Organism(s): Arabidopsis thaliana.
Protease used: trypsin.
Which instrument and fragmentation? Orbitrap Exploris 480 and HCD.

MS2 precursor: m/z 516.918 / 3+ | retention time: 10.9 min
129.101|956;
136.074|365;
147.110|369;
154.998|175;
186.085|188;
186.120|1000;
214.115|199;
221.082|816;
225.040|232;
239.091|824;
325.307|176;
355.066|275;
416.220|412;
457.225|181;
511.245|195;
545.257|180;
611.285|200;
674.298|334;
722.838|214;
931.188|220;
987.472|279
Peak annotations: 416.220 is y4 | 545.257 is y5 +E | 674.298 is y6 +E | 987.472 is y9 +GQK | 611.285 is y11 2+ +AY | 214.115 is b2 +NV | 186.120 is a2 | 186.085 is internal-NA | 136.074 is immonium Y
Candidate: NVNAYGQKEEGPSR
Reliability: probable, 90%
Other candidates: nothing close
Mods: none | Elemental formula: C64H101N21O24 | Explained intensity: 41% | Bonds covered: 6 of 13 | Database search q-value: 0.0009 | Observed mass: 1547.732 Da